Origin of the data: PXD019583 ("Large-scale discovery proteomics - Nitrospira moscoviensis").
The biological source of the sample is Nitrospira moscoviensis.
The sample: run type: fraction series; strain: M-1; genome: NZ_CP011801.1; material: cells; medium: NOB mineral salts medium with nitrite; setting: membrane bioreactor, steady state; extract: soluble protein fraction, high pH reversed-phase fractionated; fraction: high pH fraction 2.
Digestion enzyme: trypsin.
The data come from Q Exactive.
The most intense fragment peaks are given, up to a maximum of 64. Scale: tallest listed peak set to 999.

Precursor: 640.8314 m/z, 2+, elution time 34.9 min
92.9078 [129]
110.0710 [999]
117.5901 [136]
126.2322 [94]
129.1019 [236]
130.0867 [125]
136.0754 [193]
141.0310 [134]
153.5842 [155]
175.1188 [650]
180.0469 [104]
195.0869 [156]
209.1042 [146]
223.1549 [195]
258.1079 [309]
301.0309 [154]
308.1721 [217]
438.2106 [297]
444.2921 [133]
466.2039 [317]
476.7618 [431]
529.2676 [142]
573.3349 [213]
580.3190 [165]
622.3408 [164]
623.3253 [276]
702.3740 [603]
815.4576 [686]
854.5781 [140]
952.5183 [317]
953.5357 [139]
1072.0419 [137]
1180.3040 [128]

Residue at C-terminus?
Residue: arginine (R).

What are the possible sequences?
ADAAHIEEAVVR, 99%

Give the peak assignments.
{"y_1": 175.1188, "y_4": 444.2921, "y_5": 573.3349, "y_6": 702.3740, "y_7": 815.4576, "y_8": 952.5183, "y_8 2+": 476.7618, "b_3": 258.1079, "b_5": 466.2039, "a_5": 438.2106, "int. AH": 209.1042, "imm H": 110.0710}

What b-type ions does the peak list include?
b3 and b5.

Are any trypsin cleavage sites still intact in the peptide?
It has none.

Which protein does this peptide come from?
tRNA pseudouridine synthase B (truB, A0A0K2GIZ8), residues 109 to 120.

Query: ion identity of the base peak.
m/z 110.0710 = imm H; the immonium ion of histidine.